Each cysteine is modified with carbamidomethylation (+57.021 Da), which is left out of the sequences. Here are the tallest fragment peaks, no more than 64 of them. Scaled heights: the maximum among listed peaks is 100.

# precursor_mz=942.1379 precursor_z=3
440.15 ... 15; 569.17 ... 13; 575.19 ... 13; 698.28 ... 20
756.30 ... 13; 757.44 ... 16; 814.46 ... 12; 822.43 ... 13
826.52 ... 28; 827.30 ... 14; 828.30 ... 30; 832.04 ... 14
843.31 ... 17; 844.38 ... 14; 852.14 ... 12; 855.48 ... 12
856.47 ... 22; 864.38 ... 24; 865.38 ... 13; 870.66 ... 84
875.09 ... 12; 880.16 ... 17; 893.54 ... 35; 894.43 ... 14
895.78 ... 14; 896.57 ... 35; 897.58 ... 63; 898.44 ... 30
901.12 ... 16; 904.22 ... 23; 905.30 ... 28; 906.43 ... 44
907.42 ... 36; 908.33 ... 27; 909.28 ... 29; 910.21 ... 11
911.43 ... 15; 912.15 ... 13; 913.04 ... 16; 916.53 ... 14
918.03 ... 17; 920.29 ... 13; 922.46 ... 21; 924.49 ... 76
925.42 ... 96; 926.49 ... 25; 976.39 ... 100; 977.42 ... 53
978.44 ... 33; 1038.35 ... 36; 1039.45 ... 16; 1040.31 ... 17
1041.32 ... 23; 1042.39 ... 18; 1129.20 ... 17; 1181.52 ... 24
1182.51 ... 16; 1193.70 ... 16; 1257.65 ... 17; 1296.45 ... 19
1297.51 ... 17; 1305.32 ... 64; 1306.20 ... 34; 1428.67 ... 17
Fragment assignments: y3 440.15; y4 569.17; y5 698.28; y6 826.52; y22+++ 870.66; b16++ 893.54; y15++ 922.46; y7 925.42; y7 isotope 926.49; y10 or y22-H2O++ 1296.45; y22++ 1305.32
Peptide: SKPVTSRPQSSEMLEQNVKEEHQR
ID confidence: 90%
Other possibilities: -
PTMs: none
Monoisotopic mass: 2823.3934 Da
Error: -0.5 ppm
Bonds covered: 8 of 23
Protein's organism: Mus musculus
Measured neutral mass: 2823.392 Da

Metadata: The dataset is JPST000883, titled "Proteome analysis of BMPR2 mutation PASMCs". The sample was sourced from Mus musculus. Experimental condition: material: pulmonary artery smooth muscle cells; treatment: hypoxia. The peptides come from proteins digested with trypsin. The mass spectrometer used for acquisition was Orbitrap Fusion ETD. Fragment m/z values are accurate only to about 0.5.